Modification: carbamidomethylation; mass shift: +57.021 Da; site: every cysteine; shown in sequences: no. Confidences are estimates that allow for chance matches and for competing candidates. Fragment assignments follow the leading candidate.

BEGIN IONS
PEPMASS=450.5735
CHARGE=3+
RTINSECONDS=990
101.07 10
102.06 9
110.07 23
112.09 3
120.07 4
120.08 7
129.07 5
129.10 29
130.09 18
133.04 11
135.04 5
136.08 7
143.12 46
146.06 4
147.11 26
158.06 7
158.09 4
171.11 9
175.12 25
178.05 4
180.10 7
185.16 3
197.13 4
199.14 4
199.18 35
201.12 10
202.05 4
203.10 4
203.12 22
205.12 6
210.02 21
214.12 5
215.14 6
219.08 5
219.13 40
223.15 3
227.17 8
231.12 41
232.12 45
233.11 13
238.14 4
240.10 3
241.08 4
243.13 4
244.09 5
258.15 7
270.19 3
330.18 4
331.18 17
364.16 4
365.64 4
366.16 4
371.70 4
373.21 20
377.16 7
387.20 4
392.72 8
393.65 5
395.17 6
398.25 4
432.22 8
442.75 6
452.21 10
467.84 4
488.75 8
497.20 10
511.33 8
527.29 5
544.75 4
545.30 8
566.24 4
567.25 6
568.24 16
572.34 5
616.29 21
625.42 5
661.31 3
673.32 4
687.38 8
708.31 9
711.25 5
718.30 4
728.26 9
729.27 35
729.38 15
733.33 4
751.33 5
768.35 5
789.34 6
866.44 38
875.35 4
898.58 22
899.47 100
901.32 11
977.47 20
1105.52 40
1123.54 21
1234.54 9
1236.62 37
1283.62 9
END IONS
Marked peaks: 101.07 -> imm(Q), 102.06 -> imm(E), 110.07 -> imm(H), 129.10 -> y1-H2O, 130.09 -> y1-NH3, 147.11 -> y1, 199.18 -> a2, 227.17 -> b2, 258.15 -> y2-H2O, 373.21 -> y3, 377.16 -> int EQH-H2O, 395.17 -> int EQH, 488.75 -> y8-H2O++, 616.29 -> y5, 729.38 -> y6, 866.44 -> y7, 977.47 -> y8-NH3, 1105.52 -> y9-H2O, 1123.54 -> y9, 1236.62 -> y10
Proposed sequence: IIEQHINEPEK, probability 99%
Modified residues: none
Formula: C59H96N16O20
Theoretical neutral mass: 1348.6987 Da
Mass error: -0.0 ppm
Bonds covered: 7 of 10
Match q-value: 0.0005
Neutral mass: 1348.699 Da

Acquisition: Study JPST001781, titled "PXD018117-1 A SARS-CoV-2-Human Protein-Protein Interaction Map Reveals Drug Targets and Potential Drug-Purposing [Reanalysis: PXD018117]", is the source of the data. The proteins were cleaved with trypsin. Spectrometer: Q Exactive Plus.